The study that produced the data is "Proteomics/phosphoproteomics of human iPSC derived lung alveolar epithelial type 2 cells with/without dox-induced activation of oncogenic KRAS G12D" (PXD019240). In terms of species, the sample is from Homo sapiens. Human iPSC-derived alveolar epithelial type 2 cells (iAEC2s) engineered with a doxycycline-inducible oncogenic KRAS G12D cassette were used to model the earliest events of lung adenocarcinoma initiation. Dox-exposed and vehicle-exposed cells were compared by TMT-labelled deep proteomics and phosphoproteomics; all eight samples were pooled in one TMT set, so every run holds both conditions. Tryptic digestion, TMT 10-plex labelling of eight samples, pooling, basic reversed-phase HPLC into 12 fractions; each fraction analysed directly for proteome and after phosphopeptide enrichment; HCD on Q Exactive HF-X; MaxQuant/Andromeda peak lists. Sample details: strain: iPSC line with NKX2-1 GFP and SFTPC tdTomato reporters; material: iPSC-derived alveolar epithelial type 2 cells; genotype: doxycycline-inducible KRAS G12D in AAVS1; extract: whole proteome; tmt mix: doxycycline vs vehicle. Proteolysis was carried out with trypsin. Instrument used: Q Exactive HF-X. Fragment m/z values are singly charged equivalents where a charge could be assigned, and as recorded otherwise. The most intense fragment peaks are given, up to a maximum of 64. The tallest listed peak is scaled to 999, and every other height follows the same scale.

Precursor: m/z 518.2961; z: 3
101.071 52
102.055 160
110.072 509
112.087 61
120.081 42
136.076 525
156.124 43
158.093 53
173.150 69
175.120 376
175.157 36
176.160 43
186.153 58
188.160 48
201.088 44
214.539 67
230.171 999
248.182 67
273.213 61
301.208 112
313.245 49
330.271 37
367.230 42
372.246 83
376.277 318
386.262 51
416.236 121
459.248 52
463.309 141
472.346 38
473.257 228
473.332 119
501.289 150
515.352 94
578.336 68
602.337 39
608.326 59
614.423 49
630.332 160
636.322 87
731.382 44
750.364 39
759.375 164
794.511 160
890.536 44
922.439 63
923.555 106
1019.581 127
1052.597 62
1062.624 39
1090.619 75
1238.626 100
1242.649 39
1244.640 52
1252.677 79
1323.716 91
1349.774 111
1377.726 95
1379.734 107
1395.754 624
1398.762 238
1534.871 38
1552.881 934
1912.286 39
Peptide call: [+229.1629]-AAQ[+0.9840]EEYVK[+229.1629]R (confident, 99%)
Chemical formula: C63[13C]8H115N15[15N]2O21
Calculated monoisotopic mass: 1551.8663 Da
Share of listed intensity explained: 51%
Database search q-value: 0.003
From protein: Fructose-bisphosphate aldolase A (ALDOA, P04075)
Position in protein: 323-331
Organism: Homo sapiens
Observed mass: 1551.866 Da
Residues whose order the peaks leave open: V7-K8
Fragment assignments:
230.171 intact tag
1552.881 prec
136.076 imm. Y
175.120 y1
759.375 b5
794.511 y4
102.055 imm. E
630.332 b4
501.289 b3
301.208 b1
923.555 y5
515.352 y2-NH3
372.246 b2
1252.677 y8
922.439 b6
1052.597 y6
112.087 imm. R-NH3
273.213 a1
158.093 y1-NH3
614.423 y3-NH3
731.382 a5
602.337 a4